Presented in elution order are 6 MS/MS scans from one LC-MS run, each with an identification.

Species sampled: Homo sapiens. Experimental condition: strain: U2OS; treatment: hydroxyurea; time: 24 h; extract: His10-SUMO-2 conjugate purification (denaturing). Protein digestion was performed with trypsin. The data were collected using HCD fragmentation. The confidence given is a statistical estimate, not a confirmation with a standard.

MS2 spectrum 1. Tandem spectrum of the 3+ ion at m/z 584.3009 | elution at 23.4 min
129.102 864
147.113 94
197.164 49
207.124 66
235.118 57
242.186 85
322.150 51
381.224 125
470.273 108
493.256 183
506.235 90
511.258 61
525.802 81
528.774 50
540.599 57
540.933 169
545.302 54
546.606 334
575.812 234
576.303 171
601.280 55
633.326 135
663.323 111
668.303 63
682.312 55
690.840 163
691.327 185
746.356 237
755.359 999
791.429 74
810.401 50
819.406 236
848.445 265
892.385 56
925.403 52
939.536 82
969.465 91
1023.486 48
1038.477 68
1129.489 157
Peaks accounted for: {"y1": 147.113, "y3": 381.224, "y10 2+": 575.812, "y11 2+": 633.326, "y12 2+": 690.840, "y13 2+": 755.359, "y14 2+": 819.406, "y14 3+": 546.606, "b2": 242.186, "b5": 601.280, "y1-H2O": 129.102, "y13-H2O 2+": 746.356, "y14-H2O 2+": 810.401, "b4-NH3 2+": 235.118}
Assignment: IKEDDAPRTIAC[+57.0215]PHK
Confidence in the match: very strong
Elemental formula: C74H123N23O24S
Mass error: -1.3 ppm
Order not shown by the fragments: A6-C12, P13-H14

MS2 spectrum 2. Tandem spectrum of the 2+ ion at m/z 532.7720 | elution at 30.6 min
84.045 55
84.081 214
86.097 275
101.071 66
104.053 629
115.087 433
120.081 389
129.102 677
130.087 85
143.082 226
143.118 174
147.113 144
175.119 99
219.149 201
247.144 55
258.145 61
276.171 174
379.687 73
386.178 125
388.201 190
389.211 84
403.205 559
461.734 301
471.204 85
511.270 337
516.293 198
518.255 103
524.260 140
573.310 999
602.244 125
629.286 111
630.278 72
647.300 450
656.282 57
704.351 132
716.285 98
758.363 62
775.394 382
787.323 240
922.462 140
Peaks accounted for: {"y1": 147.113, "y3": 389.211, "y4": 518.255, "y5": 647.300, "y6": 775.394, "y6 2+": 388.201, "y7": 922.462, "y7 2+": 461.734, "b1": 143.082, "y1-H2O": 129.102, "y1-NH3": 130.087, "y2-NH3": 258.145, "y5-H2O": 629.286, "y5-NH3": 630.278, "y6-NH3": 758.363, "y6-NH3 2+": 379.687, "a1": 115.087, "parent-NH3 2+": 524.260, "E-H2O immonium": 84.045, "K-NH3 immonium": 84.081, "Q immonium": 101.071, "F immonium": 120.081}
Assignment: [+43.0058]-VFKEENQK
Confidence in the match: very strong
Elemental formula: C46H73N13O16
Mass error: -0.4 ppm
Order not shown by the fragments: N6-Q7

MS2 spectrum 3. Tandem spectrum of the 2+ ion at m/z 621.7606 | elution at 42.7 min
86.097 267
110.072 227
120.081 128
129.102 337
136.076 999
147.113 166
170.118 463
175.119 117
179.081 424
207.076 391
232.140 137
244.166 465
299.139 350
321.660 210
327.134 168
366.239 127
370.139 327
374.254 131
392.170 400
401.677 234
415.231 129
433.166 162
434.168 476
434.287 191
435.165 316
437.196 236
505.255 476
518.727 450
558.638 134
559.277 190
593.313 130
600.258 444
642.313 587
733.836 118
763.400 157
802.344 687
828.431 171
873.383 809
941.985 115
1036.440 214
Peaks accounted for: {"y1": 175.119, "y2": 232.140, "y3": 392.170, "y4": 505.255, "y5": 642.313, "y5 2+": 321.660, "y6": 802.344, "y6 2+": 401.677, "y7": 873.383, "y7 2+": 437.196, "y8": 1036.440, "y8 2+": 518.727, "b1": 207.076, "b2": 370.139, "a1": 179.081, "L/I immonium": 86.097, "H immonium": 110.072, "Y immonium": 136.076}
Assignment: [+43.0058]-YYAC[+57.0215]HLC[+57.0215]GR
Confidence in the match: very strong
Elemental formula: C52H75N17O15S2
Mass error: -0.3 ppm
Order not shown by the fragments: none

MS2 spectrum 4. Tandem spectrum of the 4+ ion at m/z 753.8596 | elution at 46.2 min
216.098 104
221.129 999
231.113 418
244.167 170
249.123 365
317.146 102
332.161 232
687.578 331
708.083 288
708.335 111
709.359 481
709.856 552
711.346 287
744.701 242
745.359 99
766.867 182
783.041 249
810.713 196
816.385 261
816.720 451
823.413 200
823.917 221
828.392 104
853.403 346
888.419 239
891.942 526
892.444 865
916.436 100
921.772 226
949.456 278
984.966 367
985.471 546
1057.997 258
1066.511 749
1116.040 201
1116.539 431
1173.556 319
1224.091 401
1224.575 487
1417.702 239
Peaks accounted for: {"y10": 1417.702, "y10 2+": 709.359, "y11 2+": 766.867, "y12 2+": 823.413, "y13 2+": 891.942, "y14 2+": 949.456, "y15 2+": 984.966, "y16 2+": 1066.511, "y16 3+": 711.346, "y17 2+": 1116.040, "y18 2+": 1173.556, "y19 2+": 1224.091, "y19 3+": 816.385, "y22 3+": 921.772, "b2": 249.123, "y16-NH3 2+": 1057.997, "b2-H2O": 231.113, "b3-H2O": 332.161, "a2": 221.129, "internal SQ": 216.098, "internal TSQ": 317.146, "y10 2+ M+1": 709.856, "y19 3+ M+1": 816.720, "y12 2+ M+1": 823.917, "y13 2+ M+1": 892.444, "y15 2+ M+1": 985.471, "y17 2+ M+1": 1116.539}
Assignment: FTTSQTDVYADHLDWHYRQNRTEK at M+1
Confidence in the match: strong
Elemental formula: C132H191N39O43
Order not shown by the fragments: F1-T2, T3-Q5, W15-K24

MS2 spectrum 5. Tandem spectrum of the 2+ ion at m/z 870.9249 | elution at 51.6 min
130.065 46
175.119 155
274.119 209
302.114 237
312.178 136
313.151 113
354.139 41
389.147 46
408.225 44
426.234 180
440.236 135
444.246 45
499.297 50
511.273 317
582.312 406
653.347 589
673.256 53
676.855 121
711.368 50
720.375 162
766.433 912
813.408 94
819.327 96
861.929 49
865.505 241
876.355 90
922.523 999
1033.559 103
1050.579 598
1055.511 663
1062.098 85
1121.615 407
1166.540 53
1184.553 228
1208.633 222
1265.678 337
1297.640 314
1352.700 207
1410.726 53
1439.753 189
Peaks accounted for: {"y1": 175.119, "y2": 312.178, "y3": 440.236, "y4": 511.273, "y5": 582.312, "y6": 653.347, "y7": 766.433, "y8": 865.505, "y9": 922.523, "y10": 1050.579, "y11": 1121.615, "y12": 1208.633, "y13": 1265.678, "y14": 1352.700, "y14 2+": 676.855, "y15": 1439.753, "y15 2+": 720.375, "y16 2+": 813.408, "b2": 302.114, "b3": 389.147, "b8": 819.327, "b9": 876.355, "y10-NH3": 1033.559, "y15-H2O 2+": 711.368, "b7-H2O": 673.256, "a2": 274.119, "parent-H2O 2+": 861.929}
Assignment: DWSSGSAQGVIAAAQHR
Confidence in the match: very strong
Elemental formula: C73H113N25O25
Mass error: +0.7 ppm
Order not shown by the fragments: none

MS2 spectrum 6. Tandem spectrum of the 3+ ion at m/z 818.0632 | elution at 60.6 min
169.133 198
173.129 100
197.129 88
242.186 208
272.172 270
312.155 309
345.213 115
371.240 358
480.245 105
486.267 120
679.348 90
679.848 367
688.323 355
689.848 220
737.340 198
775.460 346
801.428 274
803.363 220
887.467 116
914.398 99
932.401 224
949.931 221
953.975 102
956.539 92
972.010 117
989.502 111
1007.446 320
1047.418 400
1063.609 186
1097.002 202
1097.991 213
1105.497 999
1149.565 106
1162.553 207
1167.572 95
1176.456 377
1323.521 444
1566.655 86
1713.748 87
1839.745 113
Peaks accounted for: {"y2": 272.172, "y3": 371.240, "y4": 486.267, "y6": 688.323, "y7": 803.363, "y8": 932.401, "y9": 1047.418, "y10": 1176.456, "y11": 1323.521, "y16 2+": 949.931, "y17 2+": 1007.446, "y19 2+": 1105.497, "y19 3+": 737.340, "b2": 242.186, "y8-H2O": 914.398, "y19-NH3 2+": 1097.002, "internal PV-CO": 169.133, "internal PV": 197.129, "internal PVD": 312.155}
Assignment: KLPVDSVFNKFEDEDSDDVPR at M+1
Confidence in the match: strong
Elemental formula: C107H163N27O39
Order not shown by the fragments: K1-L2, P3-V4, S6-K10, S16-D17, P20-R21